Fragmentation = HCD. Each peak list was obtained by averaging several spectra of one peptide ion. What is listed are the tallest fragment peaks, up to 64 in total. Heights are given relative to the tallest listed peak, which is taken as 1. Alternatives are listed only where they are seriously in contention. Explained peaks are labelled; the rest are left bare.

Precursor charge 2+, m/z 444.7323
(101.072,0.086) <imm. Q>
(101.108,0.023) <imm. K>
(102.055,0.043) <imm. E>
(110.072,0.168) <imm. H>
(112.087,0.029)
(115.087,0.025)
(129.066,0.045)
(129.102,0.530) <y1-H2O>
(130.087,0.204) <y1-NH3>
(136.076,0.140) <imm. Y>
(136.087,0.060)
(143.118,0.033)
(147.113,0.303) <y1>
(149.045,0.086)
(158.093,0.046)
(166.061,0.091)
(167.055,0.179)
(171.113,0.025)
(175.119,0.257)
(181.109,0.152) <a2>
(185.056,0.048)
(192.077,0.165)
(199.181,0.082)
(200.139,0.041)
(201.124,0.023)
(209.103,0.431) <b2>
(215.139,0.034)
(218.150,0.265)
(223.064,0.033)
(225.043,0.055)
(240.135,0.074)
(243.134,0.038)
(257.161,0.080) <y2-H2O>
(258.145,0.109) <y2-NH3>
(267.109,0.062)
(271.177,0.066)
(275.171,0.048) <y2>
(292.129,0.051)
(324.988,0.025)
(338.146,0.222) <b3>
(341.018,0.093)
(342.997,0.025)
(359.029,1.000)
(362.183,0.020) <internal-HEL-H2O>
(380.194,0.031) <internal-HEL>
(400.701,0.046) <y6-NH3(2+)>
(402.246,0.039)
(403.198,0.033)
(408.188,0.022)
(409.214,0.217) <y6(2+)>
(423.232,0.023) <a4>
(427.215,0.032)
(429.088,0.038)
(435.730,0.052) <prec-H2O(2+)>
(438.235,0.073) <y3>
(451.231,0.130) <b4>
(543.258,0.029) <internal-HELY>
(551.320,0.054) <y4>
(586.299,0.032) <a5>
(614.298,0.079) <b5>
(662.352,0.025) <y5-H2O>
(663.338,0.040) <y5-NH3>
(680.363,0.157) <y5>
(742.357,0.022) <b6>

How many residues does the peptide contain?
A total of 7 residues.

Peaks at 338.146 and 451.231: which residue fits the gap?
With a residue mass of 113.084, leucine or isoleucine (L/I) matches the gap of 113.085.

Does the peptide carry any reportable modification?
No modification to report.

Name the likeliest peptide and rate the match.
* AHELYQK 0.99

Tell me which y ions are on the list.
y1, y2, y3, y4, y5 and y6.

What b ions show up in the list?
b2, b3, b4, b5 and b6.

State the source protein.
Glucarate dehydratase (gudD, P0AES2), residues 410 to 416.